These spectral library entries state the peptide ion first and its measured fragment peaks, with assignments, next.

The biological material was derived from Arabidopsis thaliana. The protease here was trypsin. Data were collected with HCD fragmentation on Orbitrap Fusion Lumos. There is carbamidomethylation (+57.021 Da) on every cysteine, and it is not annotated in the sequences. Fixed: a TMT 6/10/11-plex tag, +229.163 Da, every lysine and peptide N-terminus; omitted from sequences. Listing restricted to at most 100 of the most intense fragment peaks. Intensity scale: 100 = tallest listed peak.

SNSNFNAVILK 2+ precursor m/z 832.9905
133.0430 3
158.0922 4
173.1498 6
175.1191 13
175.1562 7
178.3073 47
178.3171 16
188.1602 7
229.1670 3
230.1705 100 tag ion
248.1813 6
260.1076 3
270.1075 3
285.1564 3 int. NAV
289.2075 7 a_1
299.0626 5
301.2441 6
303.2235 4
317.2025 18 b_1
329.2387 7
330.2710 4
339.1791 5
340.1620 4
343.1076 7
355.0706 8
357.1875 4
361.1184 11
376.2765 89 y_1
403.2510 5 a_2
414.1834 4
431.2458 15 b_2
447.2216 4
457.2993 3
460.1864 4
475.3449 3
477.3253 4
482.7390 12
489.3607 62 y_2
490.2832 7 a_3
500.3441 3
518.2770 12 b_3
528.3317 4
576.3922 4
578.3718 3
602.4447 49 y_3
604.3264 8 a_4
615.3690 4
632.3209 32 b_4
659.2794 4
682.4529 3
701.5131 23 y_4
702.4061 4
704.3522 8
707.4176 4
742.3884 6
743.4718 4
751.3933 14 a_5
772.5501 18 y_5
776.4709 7
778.4287 4
779.3886 20 b_5
810.9949 5
815.3838 18
816.3707 7
823.9922 15 parent-18^2
824.4806 59 parent-17^2
824.9815 65 parent-17^2 13C
865.4415 5 a_6
869.5732 3 y_6-17
886.5927 17 y_6
891.5121 6
893.4324 37 b_6
936.4728 11 a_7
947.4511 6 b_7-17
964.4695 57 b_7
970.0925 3
1020.5660 5
1033.6614 8 y_7
1035.5421 11 a_8
1046.5116 10 b_8-17
1063.5371 61 b_8
1091.5920 4
1130.6710 3 y_8-17
1139.6526 5
1148.7159 5
1159.5970 8 b_9-17
1176.6198 34 b_9
1234.7360 8 y_9
1273.6857 4
1289.7056 20 b_10
1307.7264 4
1348.7677 3 y_10
1349.7729 4 y_10 13C
1435.8075 13
1489.8384 5
1490.8271 14
1506.8521 14
1507.8507 48
1508.6377 5
1508.8508 55
ID confidence: 0.99

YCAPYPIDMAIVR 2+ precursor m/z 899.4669
120.0808 28
136.0758 9 imm Y
138.0550 39
144.0656 9
158.0925 6 y_1-17
168.0656 14
173.1498 4
175.1191 28 y_1
176.1600 6
178.3116 57
183.1492 6 int. PI-28
186.0762 7
188.1597 6
191.1180 4
204.0869 34
211.1440 5 int. PI
219.1135 4
230.1704 99 tag ion
231.0978 7
233.1285 6 int. PY-28
248.1812 4
249.1238 5
257.1611 11 y_2-17
261.1236 5 int. PY
274.1870 6 y_2
318.1123 4 int. DMA
326.1718 43 int. PID
329.2385 4
341.1475 4
344.2140 24
360.1039 4
361.1823 5
365.2391 18 a_1
376.2768 48
393.2347 35 b_1
412.2217 4
443.2415 4
457.2135 5 int. PIDM
458.3093 6 y_4
461.1554 4
462.2557 8
489.3612 34
491.2379 5
514.2998 4
525.2705 22 a_2
528.2491 15 int. PIDMA
553.2658 65 b_2
556.2941 27
572.3698 8
586.2841 7 int. PYPID
589.3506 100 y_5
596.3082 26 a_3
602.4467 8
605.2931 4
624.3027 45 b_3
641.3342 7 int. PIDMAI
656.3570 4
684.3524 30
689.4216 5
704.3804 8 y_6
716.4872 6
721.3537 9 b_4
736.4346 6
755.4297 8
760.3666 4
783.4214 27
783.4890 4
788.3660 4
803.5202 7
804.5272 8
856.4244 16 a_5
866.4637 4
867.4571 4
871.4993 6
884.4203 65 b_5
890.4990 5
890.9702 4
904.5699 7
914.5143 30 y_8
987.5139 4
1000.5102 5
1013.5174 11
1077.5677 4
1094.5513 6 b_7
1174.6298 67 y_10
1209.5836 37 b_8
1243.5643 9
1244.5709 13
1245.6716 25 y_11
1340.6277 4 b_9
1391.6444 5
1392.6455 5
1405.6968 30 y_12
1411.6630 10 b_10
1463.6671 4
1524.7487 6 b_11
1568.7629 13
1623.7845 5
1639.7987 19
1640.8009 46
ID confidence: 0.99

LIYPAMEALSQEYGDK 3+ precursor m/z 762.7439
120.0807 6
136.0756 4 imm Y
178.3130 16
181.0608 2
199.0716 2
201.0870 3 int. EA
201.1241 2 int. LS
216.0977 10 int. SQ
230.0772 7
230.1701 19 tag ion
233.0954 2 int. ME-28
233.1651 3
240.0977 2 int. QE-18
241.0821 3
247.1092 2
258.1083 3 int. QE
261.0902 14 int. ME
261.1594 2
272.1611 3 int. ALS
277.1183 6
300.1366 2 int. PAM
312.1190 2
328.1149 4
329.1447 3
331.7076 3
332.1271 4 int. AME
343.2544 7 b_1
345.1409 5 int. SQE
348.1568 2
358.7315 8
376.2761 59 y_1
394.2499 12
428.3432 2 a_2
429.1804 9 int. PAME
446.2428 13
450.2550 4
456.3387 17 b_2
459.7701 16
475.3448 13
475.7441 3 y_6-18^2
481.7616 10
491.3029 13 y_2
500.2194 3 int. PAMEA
524.2916 19
538.3027 4
548.3247 53 y_3
558.3820 8
559.8095 5
563.3395 12
594.8477 3
618.4010 2
619.4022 54 b_3
622.3809 8
659.8735 2
662.4077 16
687.4237 8
710.3887 2
711.3881 62 y_4
716.4550 3 b_4
751.4218 6
758.4619 11
776.4474 2
786.4895 2
787.4924 100 b_5
788.4138 3
822.4568 7
840.4310 30 y_5
887.5039 7
890.5363 3 a_6
891.4783 21
918.5321 32 b_6
933.4807 2
950.4744 2 y_6-18
951.4784 8
962.5151 42
968.4885 13 y_6
1002.4695 3
1019.5797 2 a_7
1020.4864 2
1034.5736 9
1037.5077 3 y_7-18
1038.5001 3 y_7-17
1047.5767 27 b_7
1055.5200 23 y_7
1075.5989 33
1090.6177 3 a_8
1098.5695 5
1118.6119 37 b_8
1147.6545 5
1168.6011 4 y_8
1188.6819 9
1203.6936 2
1211.6530 3
1231.6945 9 b_9
1239.6396 2 y_9
1300.7172 2 b_10-18
1318.7319 3 b_10
1319.7321 3 b_10 13C
1335.7504 2
1873.6356 2
ID confidence: 0.99

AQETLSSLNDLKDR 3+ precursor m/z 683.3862
136.0759 10
145.0973 4
175.1192 50 y_1
176.1596 3
178.3043 9
178.3142 26
230.1706 36 tag ion
239.0945 4
273.2130 8 a_1
301.2081 25 b_1
355.0717 5
359.0295 15
363.6942 3
372.7008 4
376.2769 30
380.7488 48 y_4^2
421.2369 4
429.0908 5
429.2672 7 b_2
432.2488 12
438.2621 6 y_5^2
495.2835 4 y_6^2
530.3157 4 a_3
539.3410 38
558.3100 17 b_3
586.3791 6 int. DLK
595.3427 4 y_8^2
603.3632 4
610.3784 8
615.3260 4
616.3535 4
630.3793 7 y_3-17
637.3893 4
638.8577 4 y_9^2
639.3647 5 y_9^2 13C
641.3473 6 b_4-18
643.3452 9
651.4202 9
654.3464 5
659.3586 15 b_4
667.3997 42
668.7121 9
673.3804 6
677.3834 19 parent-18^3
677.7156 41 parent-17^3
695.4014 3 y_10^2
726.3844 4
738.4379 15
744.3928 12
744.4618 3
745.9243 8 y_11^2
760.4908 7 y_4
764.4071 6
772.4432 12 b_5
792.9220 3
795.9033 4
796.4083 6
810.4473 8 y_12^2
824.4158 8
824.9177 9
841.4626 5 b_6-18
849.4365 6
858.4889 5 y_5-17
859.4765 11 b_6
865.9691 7 y_13-17^2
868.4432 3
874.4766 14 y_13^2
876.5109 4
880.0055 5 b_12^2
881.4371 9
881.9393 15
899.9623 3
900.4669 6
909.9948 15
913.9491 3
914.4600 8
928.4982 13 b_7-18
932.4606 3
936.5066 4
937.0060 11
937.5165 68 b_13^2
945.5140 34
946.0143 100
964.4809 3
972.5350 5 y_6-17
973.5261 3
987.9744 7
989.5596 9 y_6
1029.0072 4
1102.6377 5 y_7
1189.6794 5 y_8
1207.6871 3
1208.6888 8
1211.7079 7
1259.6940 3 y_9-17
1276.7117 8 y_9
1288.6602 18 b_10
1490.8309 4 y_11
1716.9048 7
1733.8892 4
ID confidence: 0.99